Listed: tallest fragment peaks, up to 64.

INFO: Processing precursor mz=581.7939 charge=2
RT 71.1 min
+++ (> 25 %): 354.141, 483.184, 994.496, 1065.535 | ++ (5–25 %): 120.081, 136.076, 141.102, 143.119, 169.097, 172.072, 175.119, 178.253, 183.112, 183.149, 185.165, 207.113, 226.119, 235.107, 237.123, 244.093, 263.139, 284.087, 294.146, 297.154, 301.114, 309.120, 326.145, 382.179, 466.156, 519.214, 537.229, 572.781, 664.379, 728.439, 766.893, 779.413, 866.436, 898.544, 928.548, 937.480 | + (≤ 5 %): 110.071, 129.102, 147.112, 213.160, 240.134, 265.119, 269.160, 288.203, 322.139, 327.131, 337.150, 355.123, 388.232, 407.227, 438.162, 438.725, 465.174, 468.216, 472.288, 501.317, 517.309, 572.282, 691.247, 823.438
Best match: PAGASDFASALR
Chance of being right: 0.99
Mods: none
Error: -3.9 ppm
Matched intensity: 28%
Bond coverage: 9 of 11
Measured neutral mass: 1161.573 Da
Cleavage: one end was not made by the enzyme
Order not fixed by the main ion series: A8-A10
Identified fragments: 120.081 = immonium F, 141.102 = a2, 169.097 = b2, 175.119 = y1, 226.119 = b3, 269.160 = a4, 288.203 = y2, 297.154 = b4, 517.309 = y5, 664.379 = y6, 779.413 = y7, 866.436 = y8, 937.480 = y9, 994.496 = y10, 1065.535 = y11

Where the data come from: This one is from Moorella thermoacetica ATCC 39073. Experimental condition: strain: ATCC 39073. Digestion: trypsin. Data were collected with HCD fragmentation on Orbitrap Fusion Lumos.